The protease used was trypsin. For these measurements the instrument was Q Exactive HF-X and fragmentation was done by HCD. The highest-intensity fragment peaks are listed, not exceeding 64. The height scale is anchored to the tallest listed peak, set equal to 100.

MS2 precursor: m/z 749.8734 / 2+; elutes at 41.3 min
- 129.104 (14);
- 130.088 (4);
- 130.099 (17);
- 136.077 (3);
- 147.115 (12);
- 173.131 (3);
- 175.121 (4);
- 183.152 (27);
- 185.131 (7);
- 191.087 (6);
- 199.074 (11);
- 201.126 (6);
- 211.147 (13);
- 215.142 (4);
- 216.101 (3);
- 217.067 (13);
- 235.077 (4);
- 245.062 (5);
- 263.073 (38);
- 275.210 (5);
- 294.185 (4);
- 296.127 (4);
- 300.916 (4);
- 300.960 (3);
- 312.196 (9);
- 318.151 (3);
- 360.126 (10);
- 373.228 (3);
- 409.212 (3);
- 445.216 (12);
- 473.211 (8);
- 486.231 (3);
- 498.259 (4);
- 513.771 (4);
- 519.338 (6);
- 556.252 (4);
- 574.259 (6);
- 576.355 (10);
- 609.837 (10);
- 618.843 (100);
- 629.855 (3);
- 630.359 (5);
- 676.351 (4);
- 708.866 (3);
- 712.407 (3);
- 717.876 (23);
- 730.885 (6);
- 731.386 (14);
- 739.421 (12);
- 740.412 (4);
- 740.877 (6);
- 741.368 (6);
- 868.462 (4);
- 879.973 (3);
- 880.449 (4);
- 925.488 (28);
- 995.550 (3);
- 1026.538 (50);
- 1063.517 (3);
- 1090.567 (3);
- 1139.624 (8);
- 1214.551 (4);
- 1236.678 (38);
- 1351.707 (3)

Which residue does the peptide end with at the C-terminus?
Lysine (K)

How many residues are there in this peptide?
Residues: 13.

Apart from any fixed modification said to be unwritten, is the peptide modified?
Yes; oxidation on M1.

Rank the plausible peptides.
M[Oxidation]DPITGEYGPFKK
Reliability: 99%

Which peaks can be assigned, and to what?
147.115 y1+, 275.210 y2+, 519.338 y4+, 576.355 y5+, 739.421 y6+, 868.462 y7+, 925.488 y8+, 1026.538 y9+, 513.771 y9++, 1139.624 y10+, 1236.678 y11+, 618.843 y11++, 1351.707 y12+, 676.351 y12++, 263.073 b2+, 360.126 b3+, 473.211 b4+, 574.259 b5+, 129.104 y1-H2O+, 130.088 y1-NH3+, 609.837 y11-H2O++, 199.074 b2-CH4SO+, 245.062 b2-H2O+, 296.127 b3-CH4SO+, 409.212 b4-CH4SO+, 556.252 b5-H2O+, 235.077 a2+, 445.216 a4+, 717.876 prec-CH4SO++, 740.877 prec-H2O++, 741.368 prec-NH3++, 183.152 internal-PI-CO, 211.147 internal-PI, 215.142 internal-IT, 294.185 internal-PIT-H2O, 312.196 internal-PIT, 318.151 internal-YGP, 373.228 internal-PFK, 498.259 internal-PITGE, 136.077 Y immonium

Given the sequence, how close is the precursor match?
Taking 749.8660 as the calculated m/z, the error equals +9.9 ppm.

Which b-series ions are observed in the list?
b2, b3, b4 and b5.

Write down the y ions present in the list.
y1, y2, y4, y5, y6, y7, y8, y9, y10, y11 and y12.